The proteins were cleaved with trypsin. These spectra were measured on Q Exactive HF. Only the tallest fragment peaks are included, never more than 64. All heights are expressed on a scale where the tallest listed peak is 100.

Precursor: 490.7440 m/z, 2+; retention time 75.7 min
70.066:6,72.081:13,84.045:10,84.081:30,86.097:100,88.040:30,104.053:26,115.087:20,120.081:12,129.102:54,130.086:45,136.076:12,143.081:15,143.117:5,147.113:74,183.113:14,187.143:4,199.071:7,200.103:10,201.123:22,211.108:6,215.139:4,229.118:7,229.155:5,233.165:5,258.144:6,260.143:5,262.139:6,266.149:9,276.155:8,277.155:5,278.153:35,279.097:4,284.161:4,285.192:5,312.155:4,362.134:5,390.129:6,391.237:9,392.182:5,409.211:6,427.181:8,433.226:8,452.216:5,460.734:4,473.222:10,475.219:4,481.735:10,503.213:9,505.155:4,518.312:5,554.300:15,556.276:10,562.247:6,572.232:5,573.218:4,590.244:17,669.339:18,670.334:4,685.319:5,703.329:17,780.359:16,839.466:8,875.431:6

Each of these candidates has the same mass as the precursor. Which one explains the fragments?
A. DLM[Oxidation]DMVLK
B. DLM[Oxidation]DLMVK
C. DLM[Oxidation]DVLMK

C, peptide DLM[Oxidation]DVLMK. Ion types: b and y; matched: 3 for A, 3 for B and 7 for C.

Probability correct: 0.98
Peak labels: imm. L/I 86.097, y1 147.113, y1-H2O 129.102, y1-NH3 130.086, y2 278.153, imm. K-NH3 84.081, a1 88.040, imm. M 104.053, a2 201.123, b6 703.329, b5 590.244, imm. V 72.081, precursor-H2O++ 481.735, y3 391.237, b4-CH4SO 427.181, y7++ 433.226, b2 229.118, b2-H2O 211.108, b5-H2O 572.232, y2-H2O 260.143, internal M[Oxidation]DV 362.134, b6-H2O 685.319, internal LM[Oxidation]DV 475.219, b3-CH4SO 312.155
Another precursor seems to contribute: AAGLLFFDK, charge 2, m/z 491.27; its peaks: b2 143.081, b3 200.103, y2 262.139, y3 409.211, y4 556.276, y7 839.466